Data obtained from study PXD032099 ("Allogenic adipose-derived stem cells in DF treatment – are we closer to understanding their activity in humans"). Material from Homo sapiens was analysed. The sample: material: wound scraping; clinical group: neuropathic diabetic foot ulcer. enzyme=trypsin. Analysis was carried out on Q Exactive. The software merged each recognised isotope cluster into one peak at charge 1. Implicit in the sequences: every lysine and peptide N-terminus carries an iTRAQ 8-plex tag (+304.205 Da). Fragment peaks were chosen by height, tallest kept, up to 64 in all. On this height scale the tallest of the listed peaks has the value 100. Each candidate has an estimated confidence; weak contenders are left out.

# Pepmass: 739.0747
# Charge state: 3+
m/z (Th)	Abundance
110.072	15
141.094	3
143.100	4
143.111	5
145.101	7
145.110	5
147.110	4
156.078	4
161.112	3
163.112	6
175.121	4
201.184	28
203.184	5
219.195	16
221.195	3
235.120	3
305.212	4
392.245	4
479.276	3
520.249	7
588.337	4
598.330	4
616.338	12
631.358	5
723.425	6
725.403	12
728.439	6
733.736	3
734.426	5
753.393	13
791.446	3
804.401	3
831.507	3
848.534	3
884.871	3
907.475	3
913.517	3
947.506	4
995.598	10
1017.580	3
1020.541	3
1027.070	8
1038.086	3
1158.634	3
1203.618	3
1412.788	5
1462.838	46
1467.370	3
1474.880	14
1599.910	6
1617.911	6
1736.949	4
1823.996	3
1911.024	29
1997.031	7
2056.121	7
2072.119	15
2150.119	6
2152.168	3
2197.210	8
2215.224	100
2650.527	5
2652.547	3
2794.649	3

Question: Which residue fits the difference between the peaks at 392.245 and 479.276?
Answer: Subtraction gives 87.031, which matches the residue mass of serine (S) (87.032).

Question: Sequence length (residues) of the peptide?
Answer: 15 amino acid residues.

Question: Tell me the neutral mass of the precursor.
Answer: Neutral mass: 2214.202 Da; formula: (m/z − 1.00728) × 3.

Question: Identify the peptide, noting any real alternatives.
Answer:
- SSHHPGIAEFPSRGK (99%)

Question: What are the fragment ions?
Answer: [(110.072, "imm(H)"), (305.212, "cleaved tag"), (392.245, "b1"), (479.276, "b2"), (588.337, "a3"), (598.330, "y8 2+"), (616.338, "b3"), (723.425, "y11-NH3 2+"), (725.403, "a4"), (753.393, "b4"), (791.446, "y12-H2O 2+"), (831.507, "y5-NH3"), (848.534, "y5"), (907.475, "b6"), (995.598, "y6"), (1020.541, "b7"), (1462.838, "y11"), (1599.910, "y12"), (1736.949, "y13"), (1823.996, "y14"), (2215.224, "prec")]